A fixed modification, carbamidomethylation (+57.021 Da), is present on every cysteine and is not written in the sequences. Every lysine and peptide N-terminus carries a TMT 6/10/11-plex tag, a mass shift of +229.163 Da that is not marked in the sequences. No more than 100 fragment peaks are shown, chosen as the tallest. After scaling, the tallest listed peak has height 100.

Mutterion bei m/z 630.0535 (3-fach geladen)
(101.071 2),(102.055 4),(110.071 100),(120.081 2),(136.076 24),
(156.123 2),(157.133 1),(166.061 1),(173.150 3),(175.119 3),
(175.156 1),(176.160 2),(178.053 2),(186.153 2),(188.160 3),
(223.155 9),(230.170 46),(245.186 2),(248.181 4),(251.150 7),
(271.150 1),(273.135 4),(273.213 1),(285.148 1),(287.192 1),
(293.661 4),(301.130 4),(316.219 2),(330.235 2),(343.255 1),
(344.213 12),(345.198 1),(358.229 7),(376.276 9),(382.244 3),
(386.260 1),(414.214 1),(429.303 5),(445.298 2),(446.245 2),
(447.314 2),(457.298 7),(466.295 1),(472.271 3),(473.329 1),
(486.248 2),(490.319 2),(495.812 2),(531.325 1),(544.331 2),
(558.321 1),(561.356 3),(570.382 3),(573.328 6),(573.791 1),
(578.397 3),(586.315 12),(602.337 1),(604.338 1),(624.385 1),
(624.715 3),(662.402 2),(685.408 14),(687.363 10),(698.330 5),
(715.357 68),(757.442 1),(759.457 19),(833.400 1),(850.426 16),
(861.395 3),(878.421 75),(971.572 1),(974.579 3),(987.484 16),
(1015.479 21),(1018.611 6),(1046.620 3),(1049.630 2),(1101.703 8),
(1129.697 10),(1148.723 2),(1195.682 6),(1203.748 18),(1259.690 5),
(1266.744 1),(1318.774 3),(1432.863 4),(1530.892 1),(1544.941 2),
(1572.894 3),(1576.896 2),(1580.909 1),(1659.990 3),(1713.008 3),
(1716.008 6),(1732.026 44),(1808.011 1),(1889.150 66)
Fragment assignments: 230.170 (tag ion) | 316.219 (a_1) | 344.213 (b_1) | 376.276 (y_1) | 429.303 (a_2) | 457.298 (b_2) | 490.319 (y_2) | 544.331 (y_3-NH3) | 561.356 (y_3) | 570.382 (b_3) | 662.402 (y_4) | 685.408 (b_4) | 759.457 (y_5) | 1101.703 (a_6) | 1129.697 (b_6) | 1203.748 (y_7) | 1318.774 (y_8) | 1544.941 (y_10)
Candidate peptides:
1. NILDSKPTANK (90%)
Elemental formula: C75[13C]12H149N18[15N]3O24 | Calculated mass: 1887.1398 Da | Matched intensity: 21% | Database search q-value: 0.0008 | Protein match: Coronin-1C (CORO1C, Q9ULV4) | Protein's organism: Homo sapiens | Residues whose order the peaks leave open: S5-K6

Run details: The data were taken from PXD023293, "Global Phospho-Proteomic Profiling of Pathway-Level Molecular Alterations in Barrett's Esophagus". Sample origin: Homo sapiens. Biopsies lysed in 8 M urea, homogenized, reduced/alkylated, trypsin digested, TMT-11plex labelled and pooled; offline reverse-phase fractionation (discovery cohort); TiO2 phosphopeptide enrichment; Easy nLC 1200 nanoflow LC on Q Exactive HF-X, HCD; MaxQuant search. The sample: material: esophageal biopsy; multiplexed: Barrett's esophagus, paired adjacent normal and non-Barrett's control biopsies. The proteins had been digested by trypsin. Spectra from Q Exactive HF-X. Processing: isotope clusters collapsed and converted to charge 1; other peaks left as measured.